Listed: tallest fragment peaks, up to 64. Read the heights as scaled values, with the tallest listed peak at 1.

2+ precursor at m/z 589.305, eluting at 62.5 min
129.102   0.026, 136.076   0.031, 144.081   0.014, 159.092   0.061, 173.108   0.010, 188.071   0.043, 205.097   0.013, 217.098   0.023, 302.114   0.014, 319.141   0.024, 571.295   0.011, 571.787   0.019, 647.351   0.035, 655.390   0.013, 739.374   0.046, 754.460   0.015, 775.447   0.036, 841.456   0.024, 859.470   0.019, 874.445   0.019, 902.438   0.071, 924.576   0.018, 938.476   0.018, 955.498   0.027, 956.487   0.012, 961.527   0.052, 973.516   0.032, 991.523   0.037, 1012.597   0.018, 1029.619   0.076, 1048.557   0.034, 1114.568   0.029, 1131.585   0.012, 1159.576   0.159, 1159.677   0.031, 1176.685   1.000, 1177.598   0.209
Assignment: ESWKTKVNW [99%]
PTMs: none
Molecular formula: C55H80N14O15
Calculated monoisotopic mass: 1176.5928 Da
Cleavages seen: 6 of 8
From protein: Phosphatidylinositol 4,5-bisphosphate 3-kinase catalytic subunit delta isoform (PIK3CD, O00329)
Organism: Homo sapiens
Observed mass: 1176.595 Da
Order not fixed by the main ion series: T5-V7
Peak assignments:
1177.598 precursor
159.092 imm. W
961.527 y7
775.447 y6
647.351 y5
1048.557 y8
973.516 b8
955.498 b8-H2O
319.141 y2
841.456 b7-H2O
859.470 b7
302.114 y2-NH3
205.097 y1
956.487 b8-NH3

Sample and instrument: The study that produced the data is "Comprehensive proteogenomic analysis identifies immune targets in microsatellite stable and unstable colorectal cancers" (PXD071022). The sample is from Homo sapiens. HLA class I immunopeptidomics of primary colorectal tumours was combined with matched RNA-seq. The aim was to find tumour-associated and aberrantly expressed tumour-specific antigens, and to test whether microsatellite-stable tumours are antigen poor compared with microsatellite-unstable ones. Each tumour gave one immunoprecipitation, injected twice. Experimental condition: material: primary tumor tissue (colon); clinical group: colorectal adenocarcinoma; extract: HLA class I peptides (W6/32 immunoprecipitation). The analysis was done without digesting the sample with a protease. Tandem mass spectra were obtained on Orbitrap Ascend.